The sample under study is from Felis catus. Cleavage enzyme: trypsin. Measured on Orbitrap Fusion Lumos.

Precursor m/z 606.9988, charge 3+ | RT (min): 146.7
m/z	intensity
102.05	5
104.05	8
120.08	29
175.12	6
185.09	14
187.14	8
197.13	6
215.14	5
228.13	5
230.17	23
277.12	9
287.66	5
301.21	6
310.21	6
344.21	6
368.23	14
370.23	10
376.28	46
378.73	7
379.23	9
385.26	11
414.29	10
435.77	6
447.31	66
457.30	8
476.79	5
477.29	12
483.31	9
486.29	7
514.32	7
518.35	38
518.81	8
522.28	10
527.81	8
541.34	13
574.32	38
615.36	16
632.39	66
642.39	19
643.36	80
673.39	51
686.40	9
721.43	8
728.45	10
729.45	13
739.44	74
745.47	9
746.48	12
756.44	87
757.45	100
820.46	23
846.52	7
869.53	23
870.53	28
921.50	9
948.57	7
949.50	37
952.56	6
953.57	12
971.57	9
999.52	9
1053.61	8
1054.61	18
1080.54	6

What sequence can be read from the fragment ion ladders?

Neutral mass 1817.975 Da (precursor m/z 606.9988, 3+).

From a start of water plus a proton (19.018), the y ions read from the C-terminal end:
y1 175.12: +156.10 = R
y3 385.26: +210.14 = maybe L/I + P; order not shown
y5 541.34: +156.08 = maybe G + V; order not shown
y6 642.39: +101.05 = T
y7 739.44: +97.05 = P
y9 999.52: +260.08 = maybe E + M; order not shown
What is left from the last y ion to MH+: 819.46 = residues not identified by this step

Starting from a proton (1.007), the b series reads from the N-terminus:
b1 301.21: +300.20 = A with the terminal +229.16
b2 414.29: +113.08 = L/I
b3 574.32: +160.03 = C(+57.02)
b4 673.39: +99.07 = V
b5 820.46: +147.07 = F
b6 949.50: +129.04 = E
b7 1080.54: +131.04 = M

These singly charged ions give only part of the sequence: (+229.16)-ALC(+57.02)VFEMPT{156.08}{210.14}R. I and L are not distinguished.

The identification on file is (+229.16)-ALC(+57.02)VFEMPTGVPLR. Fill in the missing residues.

The gap of 156.08 is GV, calculated 156.090.
The gap of 210.14 is PL, calculated 210.137.
Whole peptide: calculated 1817.973 Da, measured 1817.975.

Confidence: 99%
Marked peaks: 102.05 is immonium E, 104.05 is immonium M, 120.08 is immonium F, 175.12 is y1, 230.17 is cleaved tag, 301.21 is b1, 310.21 is int VPL, 368.23 is y3-NH3, 370.23 is y7²⁺, 385.26 is y3, 414.29 is b2, 541.34 is y5, 574.32 is b3, 642.39 is y6, 673.39 is b4, 721.43 is y7-H2O, 739.44 is y7, 820.46 is b5, 921.50 is a6, 949.50 is b6, 999.52 is y9, 1080.54 is b7